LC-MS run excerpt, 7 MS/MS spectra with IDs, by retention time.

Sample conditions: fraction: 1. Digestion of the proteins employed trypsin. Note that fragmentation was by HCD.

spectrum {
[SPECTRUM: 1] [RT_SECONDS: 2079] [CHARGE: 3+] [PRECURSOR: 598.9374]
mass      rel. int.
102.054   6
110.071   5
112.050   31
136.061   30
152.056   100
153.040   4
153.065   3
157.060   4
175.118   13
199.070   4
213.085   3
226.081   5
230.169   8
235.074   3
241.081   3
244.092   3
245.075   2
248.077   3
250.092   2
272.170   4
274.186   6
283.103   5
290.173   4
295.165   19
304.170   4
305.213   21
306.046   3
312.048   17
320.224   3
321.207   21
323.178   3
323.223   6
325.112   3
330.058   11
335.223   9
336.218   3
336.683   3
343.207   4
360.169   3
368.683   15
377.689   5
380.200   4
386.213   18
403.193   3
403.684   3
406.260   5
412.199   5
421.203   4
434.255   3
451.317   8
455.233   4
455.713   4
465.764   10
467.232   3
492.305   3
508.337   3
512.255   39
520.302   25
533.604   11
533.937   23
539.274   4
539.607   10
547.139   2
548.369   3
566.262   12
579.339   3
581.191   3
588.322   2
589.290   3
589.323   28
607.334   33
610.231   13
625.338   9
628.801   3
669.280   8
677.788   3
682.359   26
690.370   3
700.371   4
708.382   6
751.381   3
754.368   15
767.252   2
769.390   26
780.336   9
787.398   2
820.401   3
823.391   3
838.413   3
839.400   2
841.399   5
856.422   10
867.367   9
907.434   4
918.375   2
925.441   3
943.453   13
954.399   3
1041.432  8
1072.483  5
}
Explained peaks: 175.118 = y1, 386.213 = y3, 610.231 = y5, 780.336 = y7, 867.367 = y8, 954.399 = y9, 1041.432 = y10, 406.260 = b1, 520.302 = b2, 607.334 = b3, 754.368 = b4, 841.399 = b5, 1072.483 = b8, 455.233 = y4-H3PO4, 512.255 = y5-H3PO4, 625.338 = y6-H3PO4, 682.359 = y7-H3PO4, 769.390 = y8-H3PO4, 856.422 = y9-H3PO4, 943.453 = y10-H3PO4, 589.323 = b3-H2O, 690.370 = b4-CH4SO, 823.391 = b5-H2O, 492.305 = a2, 579.339 = a3, 305.213 = tag ion
Leading candidate: [TMTpro]-TNSM[Oxidation]SSSGLGS[Phospho]PNR
P(correct): 98%
Next best: none close
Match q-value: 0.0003

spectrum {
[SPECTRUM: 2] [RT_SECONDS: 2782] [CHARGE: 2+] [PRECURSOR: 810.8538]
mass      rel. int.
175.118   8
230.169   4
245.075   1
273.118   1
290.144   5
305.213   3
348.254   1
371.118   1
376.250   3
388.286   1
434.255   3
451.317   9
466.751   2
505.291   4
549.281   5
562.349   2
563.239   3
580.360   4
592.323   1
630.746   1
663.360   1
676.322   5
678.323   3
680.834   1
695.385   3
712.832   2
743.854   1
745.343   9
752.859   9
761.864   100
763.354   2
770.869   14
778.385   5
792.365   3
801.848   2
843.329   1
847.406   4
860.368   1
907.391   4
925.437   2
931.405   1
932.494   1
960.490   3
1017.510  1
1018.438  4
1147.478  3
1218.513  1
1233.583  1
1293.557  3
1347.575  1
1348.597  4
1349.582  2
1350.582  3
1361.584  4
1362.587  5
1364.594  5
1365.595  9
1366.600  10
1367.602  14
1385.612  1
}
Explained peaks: 175.118 = y1, 290.144 = y2, 563.239 = y5, 676.322 = y6, 376.250 = b1, 505.291 = b2, 592.323 = b3, 663.360 = b4, 778.385 = b5, 273.118 = y2-NH3, 745.343 = y7-H3PO4, 860.368 = y8-H3PO4, 931.405 = y9-H3PO4, 1018.438 = y10-H3PO4, 1147.478 = y11-H3PO4, 847.406 = b6-H3PO4, 960.490 = b7-H3PO4, 1017.510 = b8-H3PO4, 1233.583 = b10-H3PO4, 348.254 = a1, 761.864 = parent-H3PO4 2+, 801.848 = parent-H2O 2+, 245.075 = int ED, 305.213 = tag ion
Leading candidate: [TMTpro]-AESADS[Phospho]LGSEDR
P(correct): 99%
Next best: none close
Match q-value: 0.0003

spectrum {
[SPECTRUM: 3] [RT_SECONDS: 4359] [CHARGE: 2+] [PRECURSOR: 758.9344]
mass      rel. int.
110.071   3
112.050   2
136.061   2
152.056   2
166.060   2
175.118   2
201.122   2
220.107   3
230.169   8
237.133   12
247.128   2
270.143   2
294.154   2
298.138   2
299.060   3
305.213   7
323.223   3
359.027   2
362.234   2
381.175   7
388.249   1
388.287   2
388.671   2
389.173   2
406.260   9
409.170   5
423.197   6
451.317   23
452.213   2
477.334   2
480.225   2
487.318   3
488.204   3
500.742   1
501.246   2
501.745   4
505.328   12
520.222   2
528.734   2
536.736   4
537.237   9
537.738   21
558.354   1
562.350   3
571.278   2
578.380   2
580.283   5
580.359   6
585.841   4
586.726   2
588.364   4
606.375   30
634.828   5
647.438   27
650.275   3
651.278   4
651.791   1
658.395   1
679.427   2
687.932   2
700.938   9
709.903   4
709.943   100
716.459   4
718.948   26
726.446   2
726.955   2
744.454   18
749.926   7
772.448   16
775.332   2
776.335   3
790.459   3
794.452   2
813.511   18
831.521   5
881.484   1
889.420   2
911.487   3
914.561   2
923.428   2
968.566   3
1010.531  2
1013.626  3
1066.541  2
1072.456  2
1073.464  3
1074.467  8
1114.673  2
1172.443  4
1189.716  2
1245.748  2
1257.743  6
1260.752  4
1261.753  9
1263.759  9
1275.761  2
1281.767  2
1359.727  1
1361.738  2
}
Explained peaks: 451.317 = y1, 647.438 = y3, 911.487 = y5, 406.260 = b1, 505.328 = b2, 606.375 = b3, 1066.541 = b7, 716.459 = y4-H3PO4, 813.511 = y5-H3PO4, 914.561 = y6-H3PO4, 1013.626 = y7-H3PO4, 487.318 = b2-H2O, 588.364 = b3-H2O, 772.448 = b5-H3PO4, 968.566 = b7-H3PO4, 477.334 = a2, 578.380 = a3, 709.943 = parent-H3PO4 2+, 749.926 = parent-H2O 2+, 201.122 = int VT, 305.213 = tag ion
Leading candidate: [TMTpro]-TVTPS[Phospho]PVK[TMTpro]
P(correct): 99%
Next best: none close
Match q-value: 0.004

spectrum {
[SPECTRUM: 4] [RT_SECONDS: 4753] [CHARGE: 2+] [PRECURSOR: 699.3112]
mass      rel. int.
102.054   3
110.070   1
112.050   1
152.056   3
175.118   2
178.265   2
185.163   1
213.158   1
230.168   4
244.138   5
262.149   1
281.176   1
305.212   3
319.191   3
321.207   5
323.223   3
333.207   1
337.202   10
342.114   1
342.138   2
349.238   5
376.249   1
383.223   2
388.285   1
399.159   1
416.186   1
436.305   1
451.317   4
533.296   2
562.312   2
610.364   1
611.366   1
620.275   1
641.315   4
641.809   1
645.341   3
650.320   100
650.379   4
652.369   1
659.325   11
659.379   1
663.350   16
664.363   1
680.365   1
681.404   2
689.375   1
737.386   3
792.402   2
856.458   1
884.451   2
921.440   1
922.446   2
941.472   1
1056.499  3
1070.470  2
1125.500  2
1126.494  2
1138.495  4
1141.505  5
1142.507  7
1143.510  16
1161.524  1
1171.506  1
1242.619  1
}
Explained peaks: 175.118 = y1, 342.114 = y2, 533.296 = b3, 680.365 = b4, 737.386 = b5, 884.451 = b6, 941.472 = b7, 1056.499 = b8, 244.138 = y2-H3PO4, 416.186 = y4-H3PO4, 620.275 = y6-H3PO4, 652.369 = a4, 856.458 = a6, 650.320 = parent-H3PO4 2+, 305.212 = tag ion
Leading candidate: [TMTpro]-GGNFGFGDS[Phospho]R
P(correct): 85%
Next best: anything else, 15%
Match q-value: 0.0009

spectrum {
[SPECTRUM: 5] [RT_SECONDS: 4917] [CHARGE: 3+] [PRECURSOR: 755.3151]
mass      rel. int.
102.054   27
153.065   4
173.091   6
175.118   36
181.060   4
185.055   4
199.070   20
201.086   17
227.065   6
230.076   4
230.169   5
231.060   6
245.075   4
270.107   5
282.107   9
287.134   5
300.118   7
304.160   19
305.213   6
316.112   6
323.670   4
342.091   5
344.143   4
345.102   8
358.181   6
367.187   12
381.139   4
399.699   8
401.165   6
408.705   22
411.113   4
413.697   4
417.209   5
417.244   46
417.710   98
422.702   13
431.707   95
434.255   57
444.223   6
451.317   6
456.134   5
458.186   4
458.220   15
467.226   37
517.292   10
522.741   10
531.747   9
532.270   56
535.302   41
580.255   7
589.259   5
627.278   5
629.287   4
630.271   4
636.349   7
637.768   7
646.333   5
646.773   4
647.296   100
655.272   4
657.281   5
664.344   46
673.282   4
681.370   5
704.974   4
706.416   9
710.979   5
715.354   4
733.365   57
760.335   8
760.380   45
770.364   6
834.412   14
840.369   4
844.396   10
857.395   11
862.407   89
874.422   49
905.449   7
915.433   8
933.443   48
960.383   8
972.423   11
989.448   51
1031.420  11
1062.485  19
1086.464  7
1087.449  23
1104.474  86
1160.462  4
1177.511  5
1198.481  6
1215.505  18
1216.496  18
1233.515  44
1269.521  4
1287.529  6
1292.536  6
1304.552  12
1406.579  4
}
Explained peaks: 175.118 = y1, 304.160 = y2, 417.244 = y3, 532.270 = y4, 647.296 = y5, 760.380 = y6, 874.422 = y7, 989.448 = y8, 1104.474 = y9, 1233.515 = y10, 1304.552 = y11, 434.255 = b1, 535.302 = b2, 664.344 = b3, 960.383 = b5, 1031.420 = b6, 1160.462 = b7, 287.134 = y2-NH3, 629.287 = y5-H2O, 630.271 = y5-NH3, 857.395 = y7-NH3, 972.423 = y8-NH3, 1086.464 = y9-H2O, 1087.449 = y9-NH3, 1215.505 = y10-H2O, 1216.496 = y10-NH3, 1287.529 = y11-NH3, 517.292 = b2-H2O, 646.333 = b3-H2O, 733.365 = b4-H3PO4, 862.407 = b5-H3PO4, 933.443 = b6-H3PO4, 1062.485 = b7-H3PO4, 1177.511 = b8-H3PO4, 1292.536 = b9-H3PO4, 1406.579 = b10-H3PO4, 636.349 = a3, 173.091 = int EA-CO, 201.086 = int EA, 227.065 = int ED-H2O, 230.076 = int DN, 231.060 = int DD, 245.075 = int ED, 316.112 = int AED, 344.143 = int LDD, 345.102 = int DDN, 458.186 = int DDNL, 102.054 = imm E, 305.213 = tag ion
Leading candidate: [TMTpro]-ETES[Phospho]EAEDDNLDDLER
P(correct): 99%
Next best: none close
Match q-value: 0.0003

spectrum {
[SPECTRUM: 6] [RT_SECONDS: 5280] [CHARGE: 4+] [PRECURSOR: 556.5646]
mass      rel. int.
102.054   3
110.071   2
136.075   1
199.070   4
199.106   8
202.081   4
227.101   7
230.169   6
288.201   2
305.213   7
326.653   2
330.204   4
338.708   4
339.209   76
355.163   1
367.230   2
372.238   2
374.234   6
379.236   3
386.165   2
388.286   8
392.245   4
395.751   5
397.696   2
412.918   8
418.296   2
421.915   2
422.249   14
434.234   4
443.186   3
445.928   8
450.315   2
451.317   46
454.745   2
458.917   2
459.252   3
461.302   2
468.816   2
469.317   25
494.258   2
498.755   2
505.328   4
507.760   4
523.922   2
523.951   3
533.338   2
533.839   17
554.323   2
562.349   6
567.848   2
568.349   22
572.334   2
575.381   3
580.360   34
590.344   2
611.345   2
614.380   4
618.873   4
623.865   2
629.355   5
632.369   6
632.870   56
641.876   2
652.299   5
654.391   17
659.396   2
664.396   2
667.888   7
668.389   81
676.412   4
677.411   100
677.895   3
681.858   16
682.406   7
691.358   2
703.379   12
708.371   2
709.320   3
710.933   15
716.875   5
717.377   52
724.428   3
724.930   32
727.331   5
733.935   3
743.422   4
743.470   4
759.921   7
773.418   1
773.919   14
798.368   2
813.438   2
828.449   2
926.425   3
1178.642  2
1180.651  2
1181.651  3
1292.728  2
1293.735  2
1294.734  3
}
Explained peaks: 451.317 = y1, 580.360 = y2, 677.411 = y3, 339.209 = y3 2+, 395.751 = y4 2+, 392.245 = b1, 505.328 = b2, 469.317 = b3 2+, 533.839 = b4 2+, 681.858 = b6 2+, 717.377 = b7 2+, 773.919 = b8 2+, 562.349 = y2-H2O, 659.396 = y3-H2O, 330.204 = y3-H2O 2+, 568.349 = b5-H3PO4 2+, 632.870 = b6-H3PO4 2+, 668.389 = b7-H3PO4 2+, 708.371 = b7-H2O 2+, 724.930 = b8-H3PO4 2+, 813.438 = b9-H2O 2+, 199.106 = int PE-CO, 227.101 = int PE, 102.054 = imm E, 305.213 = tag ion
Leading candidate: [TMTpro]-SLK[TMTpro]ES[Phospho]EALPEK[TMTpro]
P(correct): 99%
Next best: none close
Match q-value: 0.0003

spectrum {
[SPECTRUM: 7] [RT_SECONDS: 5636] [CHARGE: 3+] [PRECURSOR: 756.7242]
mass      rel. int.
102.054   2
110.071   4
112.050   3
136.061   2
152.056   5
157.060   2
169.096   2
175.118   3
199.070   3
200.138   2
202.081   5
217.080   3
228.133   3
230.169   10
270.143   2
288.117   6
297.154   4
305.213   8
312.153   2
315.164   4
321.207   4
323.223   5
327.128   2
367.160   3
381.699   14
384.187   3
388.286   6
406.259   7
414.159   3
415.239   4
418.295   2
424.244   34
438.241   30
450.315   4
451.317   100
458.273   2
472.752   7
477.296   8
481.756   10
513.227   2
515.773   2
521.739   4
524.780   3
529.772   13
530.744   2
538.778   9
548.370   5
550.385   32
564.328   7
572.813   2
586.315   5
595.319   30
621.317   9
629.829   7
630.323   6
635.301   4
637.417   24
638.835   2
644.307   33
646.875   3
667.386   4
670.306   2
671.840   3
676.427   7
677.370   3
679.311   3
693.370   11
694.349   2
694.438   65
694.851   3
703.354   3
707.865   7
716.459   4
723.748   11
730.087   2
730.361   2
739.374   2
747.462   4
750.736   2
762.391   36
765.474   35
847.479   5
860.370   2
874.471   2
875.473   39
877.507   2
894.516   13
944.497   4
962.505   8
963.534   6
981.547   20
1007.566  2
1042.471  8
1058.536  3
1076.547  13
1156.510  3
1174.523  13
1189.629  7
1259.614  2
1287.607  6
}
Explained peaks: 451.317 = y1, 550.385 = y2, 637.417 = y3, 694.438 = y4, 765.474 = y5, 894.516 = y6, 981.547 = y7, 406.259 = b1, 477.296 = b2, 564.328 = b3, 693.370 = b4, 860.370 = b5, 1174.523 = b8, 1287.607 = b9, 676.427 = y4-H2O, 747.462 = y5-H2O, 963.534 = y7-H2O, 762.391 = b5-H3PO4, 875.473 = b6-H3PO4, 962.505 = b7-H3PO4, 1042.471 = b7-H2O, 1076.547 = b8-H3PO4, 1156.510 = b8-H2O, 1189.629 = b9-H3PO4, 1259.614 = a9, 199.070 = int SE-H2O, 200.138 = int NL-CO, 202.081 = int SN, 217.080 = int SE, 228.133 = int NL, 288.117 = int ASE, 297.154 = int ISN-H2O, 315.164 = int ISN, 102.054 = imm E, 305.213 = tag ion
Leading candidate: [TMTpro]-TASES[Phospho]ISNLSEAGSVK[TMTpro]
P(correct): 99%
Next best: none close
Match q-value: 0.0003